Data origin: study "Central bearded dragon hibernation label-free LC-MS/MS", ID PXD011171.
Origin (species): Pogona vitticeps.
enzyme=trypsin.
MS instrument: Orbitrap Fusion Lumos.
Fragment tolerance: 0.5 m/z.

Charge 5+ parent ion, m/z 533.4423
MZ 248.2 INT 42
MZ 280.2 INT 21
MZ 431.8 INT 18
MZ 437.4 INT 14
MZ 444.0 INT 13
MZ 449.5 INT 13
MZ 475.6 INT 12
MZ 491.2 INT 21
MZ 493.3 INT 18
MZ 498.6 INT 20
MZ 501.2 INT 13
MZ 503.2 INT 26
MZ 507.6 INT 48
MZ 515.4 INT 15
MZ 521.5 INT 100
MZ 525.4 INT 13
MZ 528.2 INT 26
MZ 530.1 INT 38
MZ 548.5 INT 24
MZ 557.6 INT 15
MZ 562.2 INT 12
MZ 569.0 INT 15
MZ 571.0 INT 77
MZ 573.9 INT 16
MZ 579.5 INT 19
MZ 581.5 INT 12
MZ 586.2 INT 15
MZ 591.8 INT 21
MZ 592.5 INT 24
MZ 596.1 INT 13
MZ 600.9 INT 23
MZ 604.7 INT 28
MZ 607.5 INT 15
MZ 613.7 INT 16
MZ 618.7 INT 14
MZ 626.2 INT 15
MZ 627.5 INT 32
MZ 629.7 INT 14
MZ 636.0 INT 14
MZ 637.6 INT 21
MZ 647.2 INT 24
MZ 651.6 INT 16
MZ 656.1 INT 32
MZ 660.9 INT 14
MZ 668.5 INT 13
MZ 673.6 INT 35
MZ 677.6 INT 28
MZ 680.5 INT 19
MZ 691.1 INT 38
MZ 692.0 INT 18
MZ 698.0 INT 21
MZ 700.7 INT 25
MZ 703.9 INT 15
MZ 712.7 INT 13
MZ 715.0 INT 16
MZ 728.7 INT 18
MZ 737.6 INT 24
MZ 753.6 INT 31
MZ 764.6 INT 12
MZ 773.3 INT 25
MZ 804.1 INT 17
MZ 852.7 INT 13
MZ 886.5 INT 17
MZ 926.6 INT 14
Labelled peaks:
248.2: y_2
530.1: precursor-H2O^5
673.6: y_12^2
753.6: y_13^2
280.2: a_2
491.2: y_5
804.1: y_14^2
Peptide: C(+57.02)FEKFC(+57.02)ANTC(+57.02)AEC(+57.02)RKPIGADTK, 99%
Elemental formula: C110H175N33O36S4
Precursor mass error: -0.3 ppm
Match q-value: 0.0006
Protein's organism: Pogona vitticeps
Precursor neutral mass: 2662.175 Da
Order not shown by the fragments: C1-N8, A11-I17, G18-D20, T21-K22